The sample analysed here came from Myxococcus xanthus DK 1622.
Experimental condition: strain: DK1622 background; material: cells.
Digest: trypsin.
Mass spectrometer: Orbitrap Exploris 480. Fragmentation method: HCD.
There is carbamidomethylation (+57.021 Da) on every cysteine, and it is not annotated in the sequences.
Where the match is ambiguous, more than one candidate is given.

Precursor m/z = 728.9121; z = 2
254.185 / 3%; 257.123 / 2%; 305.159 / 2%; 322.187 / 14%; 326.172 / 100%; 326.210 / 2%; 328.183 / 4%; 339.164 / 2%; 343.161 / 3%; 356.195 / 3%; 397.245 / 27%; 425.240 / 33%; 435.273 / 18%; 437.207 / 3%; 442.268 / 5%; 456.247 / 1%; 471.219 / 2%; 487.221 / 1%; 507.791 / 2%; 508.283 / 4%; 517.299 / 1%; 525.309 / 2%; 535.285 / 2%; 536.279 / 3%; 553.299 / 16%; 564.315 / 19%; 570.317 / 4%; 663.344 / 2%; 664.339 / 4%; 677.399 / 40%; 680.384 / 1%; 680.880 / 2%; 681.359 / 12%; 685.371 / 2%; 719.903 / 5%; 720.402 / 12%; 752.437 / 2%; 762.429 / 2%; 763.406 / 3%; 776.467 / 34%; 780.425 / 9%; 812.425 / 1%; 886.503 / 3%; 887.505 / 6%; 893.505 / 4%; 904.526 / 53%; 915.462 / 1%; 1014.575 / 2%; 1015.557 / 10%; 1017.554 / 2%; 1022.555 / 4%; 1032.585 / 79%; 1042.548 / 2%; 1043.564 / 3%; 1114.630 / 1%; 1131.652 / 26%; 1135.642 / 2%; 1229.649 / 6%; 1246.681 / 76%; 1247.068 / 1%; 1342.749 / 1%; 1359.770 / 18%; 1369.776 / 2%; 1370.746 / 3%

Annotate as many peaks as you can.
  326.172 b3
  1032.585 y8
  1246.681 y10
  904.526 y7
  677.399 y5
  776.467 y6
  425.240 b4
  397.245 a4
  1131.652 y9
  564.315 y4
  1359.770 y11
  435.273 y3
  553.299 b5
  322.187 y2
  681.359 b6
  720.402 precursor-NH3++
  1015.557 y8-NH3
  780.425 b7
  1229.649 y10-NH3
  887.505 y7-NH3
  719.903 precursor-H2O++
  893.505 b8
  508.283 y8-NH3++
  1022.555 b9
  356.195 VQQ internal
  343.161 DVQ internal
  763.406 b7-NH3
  535.285 b5-H2O
  257.123 QQ internal
  1014.575 y8-H2O
  471.219 DVQQ internal
  680.880 y11++ iso1
  507.791 y8-H2O++
  305.159 y2-NH3
  1135.642 b10
  663.344 b6-H2O
  1342.749 y11-NH3
  456.247 LDVQ internal
  680.384 y11++
  1114.630 y9-NH3

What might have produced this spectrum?
PLDVQQVLELFR
Reliability: secure
Not ruled out: none close

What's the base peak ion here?
The peak at m/z 326.172 is the ion b3, which here means the first 3 residues (PLD), charge 1+.

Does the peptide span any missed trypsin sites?
No site was missed.

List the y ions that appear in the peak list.
y2, y3, y4, y5, y6, y7, y8, y9, y10 and y11.

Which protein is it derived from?
DNA-binding response regulator (MXAN_1093, Q1DDC0), residues 181 to 192.